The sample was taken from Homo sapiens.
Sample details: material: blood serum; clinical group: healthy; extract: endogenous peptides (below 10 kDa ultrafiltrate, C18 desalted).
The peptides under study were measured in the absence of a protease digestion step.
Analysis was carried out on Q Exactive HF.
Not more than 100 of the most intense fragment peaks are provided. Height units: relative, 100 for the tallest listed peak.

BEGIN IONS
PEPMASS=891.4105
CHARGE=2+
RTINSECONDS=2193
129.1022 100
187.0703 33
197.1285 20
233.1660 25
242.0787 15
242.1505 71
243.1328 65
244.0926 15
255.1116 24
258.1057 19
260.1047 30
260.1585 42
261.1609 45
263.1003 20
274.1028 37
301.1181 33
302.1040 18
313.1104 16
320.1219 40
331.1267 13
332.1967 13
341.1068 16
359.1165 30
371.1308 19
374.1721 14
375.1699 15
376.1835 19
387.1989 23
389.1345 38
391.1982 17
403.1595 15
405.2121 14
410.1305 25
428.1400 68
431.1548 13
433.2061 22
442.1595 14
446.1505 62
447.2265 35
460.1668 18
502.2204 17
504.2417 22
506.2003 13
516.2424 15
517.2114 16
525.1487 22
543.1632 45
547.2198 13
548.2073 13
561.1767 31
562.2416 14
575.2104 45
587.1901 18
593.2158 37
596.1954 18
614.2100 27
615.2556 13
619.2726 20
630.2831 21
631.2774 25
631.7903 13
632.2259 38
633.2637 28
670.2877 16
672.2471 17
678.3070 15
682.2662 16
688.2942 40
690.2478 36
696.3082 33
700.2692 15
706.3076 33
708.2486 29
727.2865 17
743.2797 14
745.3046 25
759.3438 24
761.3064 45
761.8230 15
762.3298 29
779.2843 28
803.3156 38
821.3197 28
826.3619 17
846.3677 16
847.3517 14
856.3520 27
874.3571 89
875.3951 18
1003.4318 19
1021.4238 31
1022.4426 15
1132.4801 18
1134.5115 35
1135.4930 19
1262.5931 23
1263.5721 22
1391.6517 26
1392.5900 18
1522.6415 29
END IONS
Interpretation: MKDEEKMEIQEMQL, 75%; else MKDEEKMELQEMQL, 25%
Mass alone cannot separate the I and L versions.
Measured neutral mass: 1780.806 Da
Marked peaks under the best match: y2 = 260.1585, y3 = 391.1982, b3 = 375.1699, b5 = 633.2637, b8 = 1021.4238, b9 = 1134.5115, b10 = 1262.5931, b10 2+ = 631.7903, b11 2+ = 696.3082, b12 = 1522.6415, b12 2+ = 761.8230, y2-H2O = 242.1505, y2-NH3 = 243.1328, y3-NH3 = 374.1721, y5-H2O = 630.2831, y5-NH3 = 631.2774, b5-H2O = 615.2556, b7-H2O = 874.3571, b8-H2O = 1003.4318, b8-H2O 2+ = 502.2204